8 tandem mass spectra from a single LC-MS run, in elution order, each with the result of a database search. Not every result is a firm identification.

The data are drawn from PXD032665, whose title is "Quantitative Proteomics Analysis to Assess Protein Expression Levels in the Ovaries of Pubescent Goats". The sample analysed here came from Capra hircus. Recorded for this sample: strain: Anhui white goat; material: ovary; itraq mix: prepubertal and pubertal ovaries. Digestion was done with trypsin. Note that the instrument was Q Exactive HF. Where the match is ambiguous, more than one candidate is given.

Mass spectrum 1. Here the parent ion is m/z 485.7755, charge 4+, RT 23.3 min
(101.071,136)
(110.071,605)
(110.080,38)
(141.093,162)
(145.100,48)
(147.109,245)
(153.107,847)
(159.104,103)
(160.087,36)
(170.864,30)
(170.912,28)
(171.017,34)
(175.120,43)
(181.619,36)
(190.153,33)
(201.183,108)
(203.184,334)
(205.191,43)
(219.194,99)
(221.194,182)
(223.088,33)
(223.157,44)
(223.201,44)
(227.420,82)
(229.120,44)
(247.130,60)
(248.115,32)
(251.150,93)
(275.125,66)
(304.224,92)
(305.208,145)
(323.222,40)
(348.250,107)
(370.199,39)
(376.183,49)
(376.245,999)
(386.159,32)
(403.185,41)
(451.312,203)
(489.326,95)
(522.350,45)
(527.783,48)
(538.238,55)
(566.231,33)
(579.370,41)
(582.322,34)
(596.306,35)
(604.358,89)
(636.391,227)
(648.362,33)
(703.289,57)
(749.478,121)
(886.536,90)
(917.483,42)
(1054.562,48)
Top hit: [iTRAQ8plex]-AIDGQQHHLGGAK[iTRAQ8plex]
Chance of being right: 99%
Molecular formula: C70[13C]14H138N26[15N]2O24
Error: -6.2 ppm
Precursor neutral mass: 1939.073 Da
Ion assignments:
(101.071,136) immonium Q
(110.071,605) immonium H
(110.080,38) ?
(141.093,162) ?
(145.100,48) ?
(147.109,245) ?
(153.107,847) ?
(159.104,103) ?
(160.087,36) ?
(170.864,30) ?
(170.912,28) ?
(171.017,34) ?
(175.120,43) ?
(181.619,36) ?
(190.153,33) ?
(201.183,108) ?
(203.184,334) ?
(205.191,43) ?
(219.194,99) ?
(221.194,182) ?
(223.088,33) ?
(223.157,44) ?
(223.201,44) ?
(227.420,82) ?
(229.120,44) ?
(247.130,60) internal HH-CO
(248.115,32) ?
(251.150,93) internal HL
(275.125,66) internal HH
(304.224,92) ?
(305.208,145) intact tag
(323.222,40) ?
(348.250,107) a1
(370.199,39) ?
(376.183,49) ?
(376.245,999) b1
(386.159,32) ?
(403.185,41) ?
(451.312,203) y1
(489.326,95) b2
(522.350,45) y2
(527.783,48) b7++
(538.238,55) ?
(566.231,33) ?
(579.370,41) y3
(582.322,34) ?
(596.306,35) b8++
(604.358,89) b3
(636.391,227) y4
(648.362,33) ?
(703.289,57) ?
(749.478,121) y5
(886.536,90) y6
(917.483,42) b6
(1054.562,48) b7

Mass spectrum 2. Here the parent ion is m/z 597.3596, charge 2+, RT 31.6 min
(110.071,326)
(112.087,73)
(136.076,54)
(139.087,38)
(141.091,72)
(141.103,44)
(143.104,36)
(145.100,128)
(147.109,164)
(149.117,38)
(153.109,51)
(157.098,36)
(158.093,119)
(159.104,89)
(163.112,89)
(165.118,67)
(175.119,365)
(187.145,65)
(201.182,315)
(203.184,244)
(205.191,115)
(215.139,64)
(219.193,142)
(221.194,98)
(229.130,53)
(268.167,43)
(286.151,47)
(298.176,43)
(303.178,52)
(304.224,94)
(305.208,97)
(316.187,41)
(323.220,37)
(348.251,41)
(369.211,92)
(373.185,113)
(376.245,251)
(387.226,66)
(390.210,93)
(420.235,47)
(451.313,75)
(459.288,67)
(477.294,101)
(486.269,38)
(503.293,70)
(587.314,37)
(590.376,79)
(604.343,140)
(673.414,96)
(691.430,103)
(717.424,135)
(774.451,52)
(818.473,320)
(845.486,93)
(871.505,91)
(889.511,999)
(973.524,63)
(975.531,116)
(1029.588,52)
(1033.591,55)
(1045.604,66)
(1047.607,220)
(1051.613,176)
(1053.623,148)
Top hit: [iTRAQ8plex]-ATLTISGAR
Chance of being right: 99%
Molecular formula: C44[13C]7H92N15[15N]O16
Error: -3.0 ppm
Precursor neutral mass: 1192.705 Da
Ion assignments:
(110.071,326) ?
(112.087,73) immonium R-NH3
(136.076,54) ?
(139.087,38) ?
(141.091,72) ?
(141.103,44) ?
(143.104,36) ?
(145.100,128) ?
(147.109,164) ?
(149.117,38) ?
(153.109,51) ?
(157.098,36) ?
(158.093,119) y1-NH3
(159.104,89) ?
(163.112,89) ?
(165.118,67) ?
(175.119,365) y1
(187.145,65) ?
(201.182,315) ?
(203.184,244) ?
(205.191,115) ?
(215.139,64) ?
(219.193,142) ?
(221.194,98) ?
(229.130,53) y2-NH3
(268.167,43) ?
(286.151,47) y3-NH3
(298.176,43) internal TLT-H2O
(303.178,52) y3
(304.224,94) ?
(305.208,97) ?
(316.187,41) internal TLT
(323.220,37) ?
(348.251,41) a1
(369.211,92) ?
(373.185,113) y4-NH3
(376.245,251) b1
(387.226,66) ?
(390.210,93) y4
(420.235,47) ?
(451.313,75) ?
(459.288,67) b2-H2O
(477.294,101) b2
(486.269,38) y5-NH3
(503.293,70) y5
(587.314,37) y6-NH3
(590.376,79) b3
(604.343,140) y6
(673.414,96) b4-H2O
(691.430,103) b4
(717.424,135) y7
(774.451,52) ?
(818.473,320) y8
(845.486,93) ?
(871.505,91) ?
(889.511,999) ?
(973.524,63) ?
(975.531,116) ?
(1029.588,52) ?
(1033.591,55) ?
(1045.604,66) ?
(1047.607,220) ?
(1051.613,176) ?
(1053.623,148) ?

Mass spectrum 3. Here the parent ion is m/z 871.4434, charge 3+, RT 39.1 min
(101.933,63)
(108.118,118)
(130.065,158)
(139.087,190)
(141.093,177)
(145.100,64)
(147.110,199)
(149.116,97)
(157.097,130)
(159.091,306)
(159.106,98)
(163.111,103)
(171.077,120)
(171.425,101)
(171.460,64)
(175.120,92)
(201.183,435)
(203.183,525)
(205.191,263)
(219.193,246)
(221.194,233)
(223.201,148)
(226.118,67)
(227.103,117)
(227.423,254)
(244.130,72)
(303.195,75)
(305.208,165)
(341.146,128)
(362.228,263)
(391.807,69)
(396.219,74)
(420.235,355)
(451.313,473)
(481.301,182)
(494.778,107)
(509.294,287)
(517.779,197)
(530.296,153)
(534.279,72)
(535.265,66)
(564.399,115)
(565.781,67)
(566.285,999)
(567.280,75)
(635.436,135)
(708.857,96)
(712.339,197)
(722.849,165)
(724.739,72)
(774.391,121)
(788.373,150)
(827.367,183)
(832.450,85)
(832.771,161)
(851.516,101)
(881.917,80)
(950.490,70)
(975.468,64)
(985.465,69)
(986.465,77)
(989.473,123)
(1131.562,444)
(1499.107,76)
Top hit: [iTRAQ8plex]-DNTRPGAN[Deamidated]SPEMWSEAIK[iTRAQ8plex]
Chance of being right: 95%
Molecular formula: C98[13C]14H178N30[15N]2O37S
Error: -3.0 ppm
Precursor neutral mass: 2611.308 Da
Ion assignments:
(101.933,63) ?
(108.118,118) ?
(130.065,158) ?
(139.087,190) ?
(141.093,177) ?
(145.100,64) ?
(147.110,199) ?
(149.116,97) ?
(157.097,130) ?
(159.091,306) immonium W
(159.106,98) ?
(163.111,103) ?
(171.077,120) ?
(171.425,101) ?
(171.460,64) ?
(175.120,92) ?
(201.183,435) ?
(203.183,525) ?
(205.191,263) ?
(219.193,246) ?
(221.194,233) ?
(223.201,148) ?
(226.118,67) internal PGA
(227.103,117) ?
(227.423,254) ?
(244.130,72) ?
(303.195,75) ?
(305.208,165) ?
(341.146,128) internal PGAN[Deamidated]
(362.228,263) ?
(391.807,69) ?
(396.219,74) b4++
(420.235,355) b1
(451.313,473) y1
(481.301,182) ?
(494.778,107) ?
(509.294,287) ?
(517.779,197) ?
(530.296,153) ?
(534.279,72) b2
(535.265,66) ?
(564.399,115) y2
(565.781,67) ?
(566.285,999) b8++
(567.280,75) ?
(635.436,135) y3
(708.857,96) ?
(712.339,197) ?
(722.849,165) b11++
(724.739,72) ?
(774.391,121) ?
(788.373,150) b12++
(827.367,183) ?
(832.450,85) ?
(832.771,161) ?
(851.516,101) y5
(881.917,80) ?
(950.490,70) ?
(975.468,64) ?
(985.465,69) ?
(986.465,77) ?
(989.473,123) ?
(1131.562,444) b8
(1499.107,76) ?

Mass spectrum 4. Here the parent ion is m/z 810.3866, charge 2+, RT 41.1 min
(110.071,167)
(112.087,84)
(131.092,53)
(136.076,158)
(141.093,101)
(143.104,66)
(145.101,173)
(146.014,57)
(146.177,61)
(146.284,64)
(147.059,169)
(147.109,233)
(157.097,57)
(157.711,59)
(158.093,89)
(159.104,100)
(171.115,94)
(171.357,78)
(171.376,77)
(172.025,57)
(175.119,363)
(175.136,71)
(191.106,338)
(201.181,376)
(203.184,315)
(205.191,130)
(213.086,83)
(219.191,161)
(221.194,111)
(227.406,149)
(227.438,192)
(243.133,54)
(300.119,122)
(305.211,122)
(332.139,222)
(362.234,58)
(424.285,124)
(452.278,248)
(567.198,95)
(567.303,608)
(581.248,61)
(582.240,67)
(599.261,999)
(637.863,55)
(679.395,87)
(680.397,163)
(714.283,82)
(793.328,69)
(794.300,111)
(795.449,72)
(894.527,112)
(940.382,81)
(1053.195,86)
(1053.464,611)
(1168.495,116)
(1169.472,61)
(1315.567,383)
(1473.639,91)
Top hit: [iTRAQ8plex]-FDLEPDSYC[Propionamide]R
Chance of being right: 75%
Precursor neutral mass: 1618.759 Da
Ion assignments:
(110.071,167) ?
(112.087,84) immonium R-NH3
(131.092,53) ?
(136.076,158) immonium Y
(141.093,101) ?
(143.104,66) ?
(145.101,173) ?
(146.014,57) ?
(146.177,61) ?
(146.284,64) ?
(147.059,169) ?
(147.109,233) ?
(157.097,57) ?
(157.711,59) ?
(158.093,89) y1-NH3
(159.104,100) ?
(171.115,94) ?
(171.357,78) ?
(171.376,77) ?
(172.025,57) ?
(175.119,363) y1
(175.136,71) ?
(191.106,338) ?
(201.181,376) ?
(203.184,315) ?
(205.191,130) ?
(213.086,83) internal PD
(219.191,161) ?
(221.194,111) ?
(227.406,149) ?
(227.438,192) ?
(243.133,54) internal LE
(300.119,122) internal PDS
(305.211,122) intact tag
(332.139,222) y2-NH3
(362.234,58) ?
(424.285,124) a1
(452.278,248) b1
(567.198,95) ?
(567.303,608) b2
(581.248,61) y4-H2O
(582.240,67) y4-NH3
(599.261,999) y4
(637.863,55) ?
(679.395,87) ?
(680.397,163) b3
(714.283,82) y5
(793.328,69) y6-H2O
(794.300,111) y6-NH3
(795.449,72) ?
(894.527,112) ?
(940.382,81) y7
(1053.195,86) ?
(1053.464,611) y8
(1168.495,116) y9
(1169.472,61) ?
(1315.567,383) ?
(1473.639,91) ?

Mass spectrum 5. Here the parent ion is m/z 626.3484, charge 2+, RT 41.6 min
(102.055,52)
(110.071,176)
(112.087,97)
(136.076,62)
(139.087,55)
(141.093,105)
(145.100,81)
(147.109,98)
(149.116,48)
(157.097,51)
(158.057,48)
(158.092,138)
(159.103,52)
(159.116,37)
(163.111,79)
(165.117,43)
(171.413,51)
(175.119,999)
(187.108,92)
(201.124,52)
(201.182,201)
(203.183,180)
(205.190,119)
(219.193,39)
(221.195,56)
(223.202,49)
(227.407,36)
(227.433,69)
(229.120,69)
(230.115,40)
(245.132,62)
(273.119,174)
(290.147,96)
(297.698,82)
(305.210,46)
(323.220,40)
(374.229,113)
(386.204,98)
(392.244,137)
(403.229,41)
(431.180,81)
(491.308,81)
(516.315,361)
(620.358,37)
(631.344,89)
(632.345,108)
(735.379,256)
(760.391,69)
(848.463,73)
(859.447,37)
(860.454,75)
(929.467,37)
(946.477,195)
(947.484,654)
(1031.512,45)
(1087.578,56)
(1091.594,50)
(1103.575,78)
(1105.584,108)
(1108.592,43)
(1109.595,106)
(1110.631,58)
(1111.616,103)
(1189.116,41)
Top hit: [iTRAQ8plex]-SVEDLLDR picked at isotope +1
Chance of being right: 99%
Molecular formula: C46[13C]7H91N14[15N]O19
From protein: SAM and SH3 domain-containing protein 1 (SASH1, A0A8C2RQV1)
Protein's organism: Capra hircus
Precursor neutral mass: 1250.682 Da (M+1 peak)
Ion assignments:
(102.055,52) immonium E
(110.071,176) ?
(112.087,97) immonium R-NH3
(136.076,62) ?
(139.087,55) ?
(141.093,105) ?
(145.100,81) ?
(147.109,98) ?
(149.116,48) ?
(157.097,51) ?
(158.057,48) ?
(158.092,138) y1-NH3
(159.103,52) ?
(159.116,37) ?
(163.111,79) ?
(165.117,43) ?
(171.413,51) ?
(175.119,999) y1
(187.108,92) ?
(201.124,52) ?
(201.182,201) ?
(203.183,180) ?
(205.190,119) ?
(219.193,39) ?
(221.195,56) ?
(223.202,49) ?
(227.407,36) ?
(227.433,69) ?
(229.120,69) ?
(230.115,40) ?
(245.132,62) ?
(273.119,174) y2-NH3
(290.147,96) y2
(297.698,82) ?
(305.210,46) intact tag
(323.220,40) ?
(374.229,113) ?
(386.204,98) y3-NH3
(392.244,137) b1
(403.229,41) y3
(431.180,81) ?
(491.308,81) b2
(516.315,361) y4
(620.358,37) b3
(631.344,89) y5
(632.345,108) y5 M+1
(735.379,256) b4
(760.391,69) y6
(848.463,73) b5
(859.447,37) y7
(860.454,75) y7 M+1
(929.467,37) ?
(946.477,195) ?
(947.484,654) ?
(1031.512,45) ?
(1087.578,56) ?
(1091.594,50) ?
(1103.575,78) ?
(1105.584,108) ?
(1108.592,43) ?
(1109.595,106) ?
(1110.631,58) ?
(1111.616,103) ?
(1189.116,41) ?

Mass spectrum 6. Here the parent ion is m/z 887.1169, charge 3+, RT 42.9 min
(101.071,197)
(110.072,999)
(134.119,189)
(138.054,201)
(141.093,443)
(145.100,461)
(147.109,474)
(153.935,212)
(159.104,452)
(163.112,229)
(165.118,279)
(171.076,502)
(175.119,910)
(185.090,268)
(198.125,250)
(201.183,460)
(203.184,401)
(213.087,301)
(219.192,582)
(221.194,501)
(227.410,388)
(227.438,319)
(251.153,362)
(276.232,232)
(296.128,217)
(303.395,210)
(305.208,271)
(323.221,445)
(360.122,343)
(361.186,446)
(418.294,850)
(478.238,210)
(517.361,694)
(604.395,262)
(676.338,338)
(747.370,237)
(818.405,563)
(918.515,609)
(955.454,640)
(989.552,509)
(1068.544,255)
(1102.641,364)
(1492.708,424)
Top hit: [iTRAQ8plex]-LVSEGQALPDM[Oxidation]EIHLQTDADR picked at isotope +1
Chance of being right: 70%
Not ruled out: [iTRAQ8plex]-LVSEGQALP[Oxidation]DMEIHLQTDADR picked at isotope +1 (30%)
Too few site-determining ions to place the modification firmly.
From protein: Heat shock protein 75 kDa, mitochondrial (TRAP1, A0A452FD38)
Protein's organism: Capra hircus
Precursor neutral mass: 2658.329 Da (M+1 peak)
Ion assignments, taking the likeliest candidate:
(101.071,197) immonium Q
(110.072,999) immonium H
(134.119,189) ?
(138.054,201) ?
(141.093,443) ?
(145.100,461) ?
(147.109,474) ?
(153.935,212) ?
(159.104,452) ?
(163.112,229) ?
(165.118,279) ?
(171.076,502) ?
(175.119,910) y1
(185.090,268) internal PD-CO
(198.125,250) ?
(201.183,460) ?
(203.184,401) ?
(213.087,301) internal PD
(219.192,582) ?
(221.194,501) ?
(227.410,388) ?
(227.438,319) ?
(251.153,362) ?
(276.232,232) ?
(296.128,217) ?
(303.395,210) ?
(305.208,271) ?
(323.221,445) ?
(360.122,343) internal PDM[Oxidation]
(361.186,446) y3
(418.294,850) b1
(478.238,210) y8++
(517.361,694) b2
(604.395,262) b3
(676.338,338) ?
(747.370,237) ?
(818.405,563) y7
(918.515,609) b6
(955.454,640) y8
(989.552,509) b7
(1068.544,255) y9
(1102.641,364) b8
(1492.708,424) y13-CH4SO

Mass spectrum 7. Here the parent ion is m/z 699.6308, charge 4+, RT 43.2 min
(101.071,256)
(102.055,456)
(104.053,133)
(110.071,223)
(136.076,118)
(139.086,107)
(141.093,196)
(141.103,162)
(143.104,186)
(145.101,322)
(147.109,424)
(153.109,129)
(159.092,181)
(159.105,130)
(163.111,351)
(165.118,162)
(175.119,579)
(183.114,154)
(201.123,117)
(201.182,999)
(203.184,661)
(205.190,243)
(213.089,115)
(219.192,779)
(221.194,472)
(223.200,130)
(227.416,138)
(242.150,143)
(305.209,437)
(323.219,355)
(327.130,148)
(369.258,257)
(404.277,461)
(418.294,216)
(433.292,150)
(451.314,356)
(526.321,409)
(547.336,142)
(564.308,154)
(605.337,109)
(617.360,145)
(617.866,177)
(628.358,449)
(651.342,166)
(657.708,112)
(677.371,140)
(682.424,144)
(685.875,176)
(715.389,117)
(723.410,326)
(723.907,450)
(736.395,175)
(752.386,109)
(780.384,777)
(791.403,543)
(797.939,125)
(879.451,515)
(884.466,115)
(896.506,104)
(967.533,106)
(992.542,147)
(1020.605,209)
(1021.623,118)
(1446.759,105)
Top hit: [iTRAQ8plex]-VC[Carbamidomethyl]SEVLQVEPDNVNALK[iTRAQ8plex]DR picked at isotope +2
Chance of being right: 95%
Molecular formula: C105[13C]14H201N33[15N]2O39S
Precursor neutral mass: 2794.494 Da (M+2 peak)
Ion assignments:
(101.071,256) immonium Q
(102.055,456) immonium E
(104.053,133) ?
(110.071,223) ?
(136.076,118) ?
(139.086,107) ?
(141.093,196) ?
(141.103,162) ?
(143.104,186) ?
(145.101,322) ?
(147.109,424) ?
(153.109,129) ?
(159.092,181) ?
(159.105,130) ?
(163.111,351) ?
(165.118,162) ?
(175.119,579) y1
(183.114,154) ?
(201.123,117) ?
(201.182,999) ?
(203.184,661) ?
(205.190,243) ?
(213.089,115) ?
(219.192,779) ?
(221.194,472) ?
(223.200,130) ?
(227.416,138) ?
(242.150,143) ?
(305.209,437) intact tag
(323.219,355) ?
(327.130,148) internal PDN
(369.258,257) ?
(404.277,461) b1
(418.294,216) ?
(433.292,150) ?
(451.314,356) ?
(526.321,409) ?
(547.336,142) ?
(564.308,154) b2
(605.337,109) ?
(617.360,145) y8++
(617.866,177) y8++ M+1
(628.358,449) ?
(651.342,166) b3
(657.708,112) ?
(677.371,140) ?
(682.424,144) ?
(685.875,176) ?
(715.389,117) ?
(723.410,326) y10++
(723.907,450) y10++ M+1
(736.395,175) ?
(752.386,109) a4
(780.384,777) b4
(791.403,543) ?
(797.939,125) ?
(879.451,515) b5
(884.466,115) ?
(896.506,104) ?
(967.533,106) ?
(992.542,147) b6
(1020.605,209) y6
(1021.623,118) ?
(1446.759,105) ?

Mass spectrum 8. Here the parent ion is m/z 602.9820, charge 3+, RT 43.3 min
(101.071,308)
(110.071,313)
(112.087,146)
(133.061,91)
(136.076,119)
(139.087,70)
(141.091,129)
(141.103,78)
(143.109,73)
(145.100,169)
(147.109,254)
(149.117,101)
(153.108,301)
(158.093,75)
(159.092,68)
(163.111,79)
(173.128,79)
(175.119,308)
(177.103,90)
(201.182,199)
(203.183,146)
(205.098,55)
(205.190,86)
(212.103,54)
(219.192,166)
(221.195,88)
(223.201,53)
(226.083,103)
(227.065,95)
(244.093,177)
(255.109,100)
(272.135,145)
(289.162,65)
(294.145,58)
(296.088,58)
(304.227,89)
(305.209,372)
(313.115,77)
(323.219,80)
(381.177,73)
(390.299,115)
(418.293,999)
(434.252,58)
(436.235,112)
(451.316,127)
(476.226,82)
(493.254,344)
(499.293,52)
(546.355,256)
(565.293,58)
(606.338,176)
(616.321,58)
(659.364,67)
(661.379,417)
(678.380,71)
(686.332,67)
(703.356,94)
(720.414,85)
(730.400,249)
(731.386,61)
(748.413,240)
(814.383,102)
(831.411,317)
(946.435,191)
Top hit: [iTRAQ8plex]-IQDSIDQN[Ammonia-loss]IGFNR
Chance of being right: 65%
Not ruled out: [iTRAQ8plex]-IQDSIDQ[Ammonia-loss]NIGFNR (5%)
Too few site-determining ions to place the modification firmly.
Precursor neutral mass: 1805.924 Da
Ion assignments, taking the likeliest candidate:
(101.071,308) immonium Q
(110.071,313) ?
(112.087,146) immonium R-NH3
(133.061,91) ?
(136.076,119) ?
(139.087,70) ?
(141.091,129) ?
(141.103,78) ?
(143.109,73) ?
(145.100,169) ?
(147.109,254) ?
(149.117,101) ?
(153.108,301) ?
(158.093,75) y1-NH3
(159.092,68) ?
(163.111,79) ?
(173.128,79) ?
(175.119,308) y1
(177.103,90) internal GF-CO
(201.182,199) ?
(203.183,146) ?
(205.098,55) internal GF
(205.190,86) ?
(212.103,54) ?
(219.192,166) ?
(221.195,88) ?
(223.201,53) ?
(226.083,103) internal QN[Ammonia-loss]
(227.065,95) ?
(244.093,177) internal QD
(255.109,100) ?
(272.135,145) y2-NH3
(289.162,65) y2
(294.145,58) ?
(296.088,58) ?
(304.227,89) ?
(305.209,372) ?
(313.115,77) ?
(323.219,80) ?
(381.177,73) ?
(390.299,115) a1
(418.293,999) b1
(434.252,58) ?
(436.235,112) y3
(451.316,127) ?
(476.226,82) y4-NH3
(493.254,344) y4
(499.293,52) ?
(546.355,256) b2
(565.293,58) ?
(606.338,176) y5
(616.321,58) ?
(659.364,67) ?
(661.379,417) b3
(678.380,71) ?
(686.332,67) y6-NH3
(703.356,94) y6
(720.414,85) a4
(730.400,249) b4-H2O
(731.386,61) b4-NH3
(748.413,240) b4
(814.383,102) y7-NH3
(831.411,317) y7
(946.435,191) y8